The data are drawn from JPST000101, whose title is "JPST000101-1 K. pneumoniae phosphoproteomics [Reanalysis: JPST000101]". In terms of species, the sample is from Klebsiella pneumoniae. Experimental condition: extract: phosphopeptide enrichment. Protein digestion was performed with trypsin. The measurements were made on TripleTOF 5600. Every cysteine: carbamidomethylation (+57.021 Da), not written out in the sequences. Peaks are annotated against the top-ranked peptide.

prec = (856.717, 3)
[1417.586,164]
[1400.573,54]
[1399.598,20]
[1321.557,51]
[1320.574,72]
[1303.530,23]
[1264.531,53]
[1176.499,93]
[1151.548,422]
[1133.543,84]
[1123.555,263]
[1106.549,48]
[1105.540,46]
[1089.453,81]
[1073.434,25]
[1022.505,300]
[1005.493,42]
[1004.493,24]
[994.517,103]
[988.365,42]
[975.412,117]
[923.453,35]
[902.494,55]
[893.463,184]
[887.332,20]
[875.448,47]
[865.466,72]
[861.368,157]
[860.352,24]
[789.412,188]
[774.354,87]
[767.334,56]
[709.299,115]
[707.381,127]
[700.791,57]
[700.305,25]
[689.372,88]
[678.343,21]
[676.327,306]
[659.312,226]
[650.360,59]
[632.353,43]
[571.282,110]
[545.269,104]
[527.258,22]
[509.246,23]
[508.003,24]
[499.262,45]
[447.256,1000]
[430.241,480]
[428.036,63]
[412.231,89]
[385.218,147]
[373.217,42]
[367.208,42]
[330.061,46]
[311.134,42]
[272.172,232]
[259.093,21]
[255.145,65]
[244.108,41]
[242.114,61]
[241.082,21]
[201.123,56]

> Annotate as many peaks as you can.
272.172 is y2 | 373.217 is y3 | 430.241 is y4 | 545.269 is y5 | 659.312 is y6 | 861.368 is y8 | 975.412 is y9 | 1089.453 is y10 | 1176.499 is y11 | 1417.586 is y14 | 709.299 is y14++ | 385.218 is b3 | 650.360 is b6 | 707.381 is b7 | 893.463 is b8 | 1022.505 is b9 | 1151.548 is b10 | 255.145 is y2-NH3 | 412.231 is y4-H2O | 527.258 is y5-H2O | 1399.598 is y14-H2O | 1400.573 is y14-NH3 | 700.791 is y14-NH3++ | 367.208 is b3-H2O | 632.353 is b6-H2O | 689.372 is b7-H2O | 875.448 is b8-H2O | 1004.493 is b9-H2O | 1133.543 is b10-H2O | 201.123 is a2 | 865.466 is a8 | 1123.555 is a10 | 241.082 is int(EE-H2O) | 242.114 is int(PGS) | 244.108 is int(GW) | 259.093 is int(EE) | 509.246 is int(PPAGW)

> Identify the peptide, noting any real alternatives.
EVRPPAGWEEPGSSNNSDNN[Deamidated]GTPR (very strong, 99%)

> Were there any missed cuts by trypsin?
No missed cleavages.

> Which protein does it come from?
ATP-dependent zinc metalloprotease FtsH (hflB, A0A377XIQ7), residues 600 to 623; number of other genes with the same peptide: 5.

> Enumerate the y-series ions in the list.
y2, y3, y4, y5, y6, y8, y9, y10, y11 and y14.

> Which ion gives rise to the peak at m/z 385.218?
That's b3 at m/z 385.218, in other words the first 3 residues (EVR), charge 1+.